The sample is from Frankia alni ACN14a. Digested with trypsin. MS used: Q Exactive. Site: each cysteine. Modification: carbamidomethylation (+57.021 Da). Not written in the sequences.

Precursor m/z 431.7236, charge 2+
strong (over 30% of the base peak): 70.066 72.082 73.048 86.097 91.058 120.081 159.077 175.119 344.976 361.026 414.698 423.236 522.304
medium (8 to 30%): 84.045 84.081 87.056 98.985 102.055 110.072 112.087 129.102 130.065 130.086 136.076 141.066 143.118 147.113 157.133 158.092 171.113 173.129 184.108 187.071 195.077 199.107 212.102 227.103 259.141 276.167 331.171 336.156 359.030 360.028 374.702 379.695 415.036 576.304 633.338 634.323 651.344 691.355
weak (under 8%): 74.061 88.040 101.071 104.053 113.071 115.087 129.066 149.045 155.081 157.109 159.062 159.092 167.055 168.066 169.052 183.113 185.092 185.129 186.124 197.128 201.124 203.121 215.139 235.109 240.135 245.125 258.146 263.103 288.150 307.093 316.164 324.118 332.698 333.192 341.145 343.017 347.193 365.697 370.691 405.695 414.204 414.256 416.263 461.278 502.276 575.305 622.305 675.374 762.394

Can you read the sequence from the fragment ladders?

Neutral mass 861.433 Da (precursor m/z 431.7236, 2+).

Here is the y series, read from the C-terminus and starting from water plus a proton (19.018):
y1 175.119: +156.101 = R
y2 276.167: +101.048 = T
y3 423.236: +147.069 = F
y4 522.304: +99.068 = V
y5 651.344: +129.040 = E
Interval from the last y ion to the full peptide (MH+): 211.10 = a gap that may be N + P (this step gives no order)

Take a proton (1.007) as the start and read the b series from the N-terminus:
b2 212.102: +211.095 = a gap that may be N + P (this step gives no order)
b3 341.145: +129.043 = E

The steps fix <211.095>EVFTR, where a mass stands for residues that they leave open.

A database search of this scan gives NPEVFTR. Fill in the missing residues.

NP weighs 211.096, for the gap of 211.095.
The whole peptide comes to 861.434 Da, against 861.433 measured.

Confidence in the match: 99%
Fragment ions:
V immonium	72.082
P immonium	70.066
y1	175.119
y3	423.236
y4	522.304
F immonium	120.081
y6^2+	374.702
y5	651.344
y2	276.167
y5-18	633.338
b2-17	195.077
R-17 immonium	112.087
E immonium	102.055
E-18 immonium	84.045
y1-17	158.092
y5-17	634.323
a2	184.108
a1	87.056
b2	212.102
y2-17	259.141
y6-18^2+	365.697
b3-17	324.118
b3	341.145
y1-18	157.109
T immonium	74.061